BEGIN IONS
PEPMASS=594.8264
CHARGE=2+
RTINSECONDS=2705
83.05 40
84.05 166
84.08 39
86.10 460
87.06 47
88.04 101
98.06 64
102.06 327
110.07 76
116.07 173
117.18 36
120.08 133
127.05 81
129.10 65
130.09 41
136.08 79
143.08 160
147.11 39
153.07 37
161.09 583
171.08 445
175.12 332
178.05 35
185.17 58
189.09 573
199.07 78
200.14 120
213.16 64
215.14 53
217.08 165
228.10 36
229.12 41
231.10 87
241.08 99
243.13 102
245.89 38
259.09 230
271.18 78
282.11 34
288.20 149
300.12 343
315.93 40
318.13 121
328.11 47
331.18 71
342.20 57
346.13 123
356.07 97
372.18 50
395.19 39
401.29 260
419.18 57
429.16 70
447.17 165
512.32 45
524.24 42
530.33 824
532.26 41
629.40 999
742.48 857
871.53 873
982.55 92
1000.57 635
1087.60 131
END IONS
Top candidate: TSEELVEIIR
Assignment confidence: 0.99
Mods: none
Calculated mass: 1187.6398 Da
Mass error: -1.3 ppm
Intensity explained: 84%
Backbone bonds with an ion: 9 of 9
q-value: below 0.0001
Protein: S-adenosylmethionine synthase (FUG_LOCUS431796, A0A4U9FA55)
Location: 317-326
Organism: Gibberella zeae
Measured neutral mass: 1187.638 Da
Order not shown by the fragments: none
Fragment annotation:
ion	m/z
y1	175.12
y2	288.20
y3	401.29
y4	530.33
y5	629.40
y6	742.48
y7	871.53
y8	1000.57
y9	1087.60
b2	189.09
b3	318.13
b4	447.17
y2-NH3	271.18
y4-H2O	512.32
y8-H2O	982.55
b2-H2O	171.08
b3-H2O	300.12
b4-H2O	429.16
a2	161.09
internal LV-CO	185.17
internal SE-H2O	199.07
internal LV	213.16
internal EL-CO	215.14
internal SE	217.08
internal VE	229.12
internal EE-CO	231.10
internal EE-H2O	241.08
internal EL	243.13
internal EE	259.09
internal SEE-H2O	328.11
internal ELV	342.20
internal SEE	346.13
internal EEL	372.18
Imm-E-H2O	84.05
Imm-L/I	86.10
Imm-E	102.06

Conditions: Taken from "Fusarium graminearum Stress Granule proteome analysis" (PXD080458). Sample source (organism): Fusarium graminearum. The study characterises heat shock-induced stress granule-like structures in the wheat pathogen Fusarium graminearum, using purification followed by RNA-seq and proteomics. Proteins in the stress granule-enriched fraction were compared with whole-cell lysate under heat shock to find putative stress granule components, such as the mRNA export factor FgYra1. Sample details: extract: stress granule-enriched fraction. Protease: trypsin. Which instrument? Q Exactive.